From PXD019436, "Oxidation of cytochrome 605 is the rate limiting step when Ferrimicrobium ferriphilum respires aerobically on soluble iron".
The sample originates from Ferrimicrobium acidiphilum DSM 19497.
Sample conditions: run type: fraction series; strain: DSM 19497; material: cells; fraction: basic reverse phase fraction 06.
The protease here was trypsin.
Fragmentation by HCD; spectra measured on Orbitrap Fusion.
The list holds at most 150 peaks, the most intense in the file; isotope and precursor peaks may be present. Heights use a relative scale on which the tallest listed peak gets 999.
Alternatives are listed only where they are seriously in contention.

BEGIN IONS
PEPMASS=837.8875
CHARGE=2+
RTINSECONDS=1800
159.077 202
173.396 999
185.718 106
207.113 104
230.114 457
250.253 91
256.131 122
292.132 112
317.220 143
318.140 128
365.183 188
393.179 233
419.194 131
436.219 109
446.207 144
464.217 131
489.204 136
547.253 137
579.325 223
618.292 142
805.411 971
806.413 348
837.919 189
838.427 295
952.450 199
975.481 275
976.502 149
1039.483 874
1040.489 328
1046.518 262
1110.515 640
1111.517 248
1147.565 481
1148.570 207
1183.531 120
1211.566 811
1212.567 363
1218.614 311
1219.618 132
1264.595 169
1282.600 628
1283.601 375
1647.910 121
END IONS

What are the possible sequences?
TGAYATASM(ox)PEFDGLK (prob. 0.99)

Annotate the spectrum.
y7 805.41, y9 1039.48, y11 1211.57, y10 1110.52, y12 1282.60, y11-CH4SO 1147.57, b3 230.11, y12 M+1 1283.60, y11 M+1 1212.57, y7 M+1 806.41, y9 M+1 1040.49, y9-CH4SO 975.48, y10-CH4SO 1046.52, y10 M+1 1111.52, b4 393.18, y5 579.33, y11-CH4SO M+1 1148.57, b2 159.08, y8 952.45, a4 365.18, y12-H2O 1264.60, b5-H2O 446.21, y3 317.22, b7-H2O 618.29, b6-H2O 547.25, internal PEFD 489.20, b5 464.22, internal GAY 292.13, a5 436.22

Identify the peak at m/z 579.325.
That peak, m/z 579.325, is y5: the last 5 residues (FDGLK), charge 1+.

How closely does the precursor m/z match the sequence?
Computed m/z 837.8876, giving -0.1 ppm error.

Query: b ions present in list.
b2, b3, b4 and b5.

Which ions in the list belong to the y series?
y3, y5, y7, y8, y9, y10, y11 and y12.